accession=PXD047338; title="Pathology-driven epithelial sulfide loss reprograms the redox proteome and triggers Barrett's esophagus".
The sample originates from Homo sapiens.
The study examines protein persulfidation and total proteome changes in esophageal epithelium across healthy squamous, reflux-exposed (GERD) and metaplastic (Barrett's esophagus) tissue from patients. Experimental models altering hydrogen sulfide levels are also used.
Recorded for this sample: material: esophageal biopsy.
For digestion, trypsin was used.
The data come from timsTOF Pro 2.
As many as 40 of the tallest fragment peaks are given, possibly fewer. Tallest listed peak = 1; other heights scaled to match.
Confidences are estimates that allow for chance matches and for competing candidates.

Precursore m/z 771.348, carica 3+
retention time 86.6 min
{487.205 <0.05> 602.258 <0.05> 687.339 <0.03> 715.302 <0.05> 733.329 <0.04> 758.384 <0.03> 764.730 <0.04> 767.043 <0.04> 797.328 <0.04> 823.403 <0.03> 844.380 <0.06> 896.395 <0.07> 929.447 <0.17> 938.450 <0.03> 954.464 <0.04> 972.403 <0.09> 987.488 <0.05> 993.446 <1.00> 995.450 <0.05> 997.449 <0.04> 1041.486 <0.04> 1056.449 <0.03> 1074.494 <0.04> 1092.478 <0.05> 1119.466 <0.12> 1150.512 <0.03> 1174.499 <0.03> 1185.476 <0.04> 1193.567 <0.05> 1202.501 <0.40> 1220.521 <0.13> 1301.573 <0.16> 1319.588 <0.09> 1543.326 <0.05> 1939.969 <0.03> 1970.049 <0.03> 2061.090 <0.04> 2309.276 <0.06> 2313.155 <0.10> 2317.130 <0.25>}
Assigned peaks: 797.328 = y6, 896.395 = y7 +V, 993.446 = y8 +P, 1193.567 = y10 +TV, 715.302 = b6, 972.403 = b8 +EQ, 1119.466 = b9 +F, 1220.521 = b10 +T, 1319.588 = b11 +V, 733.329 = y6-CH4SO, 929.447 = y8-CH4SO, 1074.494 = y9-H2O, 1202.501 = b10-H2O, 1301.573 = b11-H2O
Shortlist:
#1 DSFHLDEQFTVPVEM(+15.99)M(+15.99)QAR - highly likely, 90%
Modifications: oxidation on M15 and oxidation on M16
Elemental formula: C99H150N26O34S2
Calculated monoisotopic mass: 2311.0249 Da
Source protein: Alpha-2-antiplasmin (SERPINF2, P08697)
Protein's organism: Homo sapiens
Residues whose order the peaks leave open: D1-D6, E7-Q8, E14-R19